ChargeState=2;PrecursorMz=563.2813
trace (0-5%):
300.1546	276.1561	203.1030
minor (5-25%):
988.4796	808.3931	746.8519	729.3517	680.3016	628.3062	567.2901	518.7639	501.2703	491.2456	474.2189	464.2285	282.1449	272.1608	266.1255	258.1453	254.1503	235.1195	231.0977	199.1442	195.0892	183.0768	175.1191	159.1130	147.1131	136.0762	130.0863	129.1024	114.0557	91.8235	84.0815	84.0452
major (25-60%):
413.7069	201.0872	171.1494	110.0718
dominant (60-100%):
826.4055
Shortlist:
1) (ac)-ASVPTHQSEK [high, 99%]
Modifications: acetylation on the N-terminus | Formula: C47H76N14O18 | Monoisotopic mass: 1124.5462 Da | Explained intensity: 71% | Bonds covered: 8 of 9 | Precursor neutral mass: 1124.548 Da
Ion assignments:
147.1131: y1
276.1561: y2
491.2456: y4
628.3062: y5
729.3517: y6
826.4055: y7
413.7069: y7²⁺
114.0557: b1
201.0872: b2
300.1546: b3
129.1024: y1-H2O
130.0863: y1-NH3
258.1453: y2-H2O
474.2189: y4-NH3
808.3931: y7-H2O
183.0768: b2-H2O
282.1449: b3-H2O
272.1608: a3
266.1255: internal HQ
464.2285: internal PTHQ
680.3016: internal PTHQSE
84.0452: E-H2O immonium
84.0815: K-NH3 immonium
110.0718: H immonium

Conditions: Cleavage enzyme: trypsin. Fragmentation used: HCD.